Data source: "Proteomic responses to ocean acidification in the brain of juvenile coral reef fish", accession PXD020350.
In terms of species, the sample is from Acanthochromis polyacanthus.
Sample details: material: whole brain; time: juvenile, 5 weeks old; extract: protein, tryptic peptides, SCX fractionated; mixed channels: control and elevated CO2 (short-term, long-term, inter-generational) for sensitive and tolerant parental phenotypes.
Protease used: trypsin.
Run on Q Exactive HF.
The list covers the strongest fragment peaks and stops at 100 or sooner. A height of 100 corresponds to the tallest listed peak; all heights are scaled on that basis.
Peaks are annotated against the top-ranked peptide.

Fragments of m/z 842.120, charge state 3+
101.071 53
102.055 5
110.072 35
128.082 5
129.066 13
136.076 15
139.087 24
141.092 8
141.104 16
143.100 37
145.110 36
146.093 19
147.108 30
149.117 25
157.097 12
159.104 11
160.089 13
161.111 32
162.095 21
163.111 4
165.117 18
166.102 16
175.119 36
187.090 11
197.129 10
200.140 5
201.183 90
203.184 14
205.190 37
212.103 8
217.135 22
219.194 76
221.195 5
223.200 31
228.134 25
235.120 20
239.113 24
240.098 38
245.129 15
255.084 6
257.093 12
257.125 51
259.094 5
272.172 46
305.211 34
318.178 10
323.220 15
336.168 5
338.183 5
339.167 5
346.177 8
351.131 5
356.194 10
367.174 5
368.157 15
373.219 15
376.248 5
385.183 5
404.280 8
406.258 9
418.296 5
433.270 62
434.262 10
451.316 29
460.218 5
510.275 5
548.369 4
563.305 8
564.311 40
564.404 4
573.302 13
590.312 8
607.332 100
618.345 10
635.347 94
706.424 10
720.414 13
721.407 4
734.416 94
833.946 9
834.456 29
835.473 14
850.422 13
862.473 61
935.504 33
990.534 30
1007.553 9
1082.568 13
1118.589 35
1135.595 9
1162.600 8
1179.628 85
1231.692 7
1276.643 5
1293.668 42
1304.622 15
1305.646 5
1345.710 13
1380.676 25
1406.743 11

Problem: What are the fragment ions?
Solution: 175.119 -> y1 +R; 272.172 -> y2 +P; 373.219 -> y3 +T; 510.275 -> y4 +H; 607.332 -> y5 +P; 720.414 -> y6 +L; 834.456 -> y7 +N; 935.504 -> y8 +T; 1082.568 -> y9 +F; 1179.628 -> y10 +P; 590.312 -> y10 2+; 1293.668 -> y11 +N; 1406.743 -> y12 +I; 433.270 -> b1 +[iTRAQ8plex]-Q; 564.311 -> b2 +M; 635.347 -> b3 +A; 734.416 -> b4 +V; 862.473 -> b5 +Q; 990.534 -> b6 +Q; 1118.589 -> b7 +Q; 1345.710 -> b9 +IN; 356.194 -> y3-NH3; 1162.600 -> y10-NH3; 1276.643 -> y11-NH3; 706.424 -> a4; 200.140 -> internal-VQ-CO; 212.103 -> internal-NP; 217.135 -> internal-PF-CO; 228.134 -> internal-VQ; 235.120 -> internal-PH; 239.113 -> internal-HT; 245.129 -> internal-PF; 257.125 -> internal-QQ; 336.168 -> internal-PHT; 346.177 -> internal-PFT; 385.183 -> internal-QQQ; 460.218 -> internal-NPFT; 573.302 -> internal-PFTNL; 101.071 -> imm(Q); 110.072 -> imm(H); 305.211 -> tag ion

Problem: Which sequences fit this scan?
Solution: [iTRAQ8plex]-QMAVQQQINPFTNLPHTPR
Est. probability: 0.99

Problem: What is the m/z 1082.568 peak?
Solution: The ion observed at m/z 1082.568 is y9. It represents the last 9 residues (FTNLPHTPR), charge 1+.

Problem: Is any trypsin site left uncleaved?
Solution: There are none.

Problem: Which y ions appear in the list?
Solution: y1, y2, y3, y4, y5, y6, y7, y8, y9, y10, y11 and y12.

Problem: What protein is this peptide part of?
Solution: ATP-dependent RNA helicase DHX15 (A0A3Q1FPU2), residues 76 to 94; it is shared, with other genes numbering 1.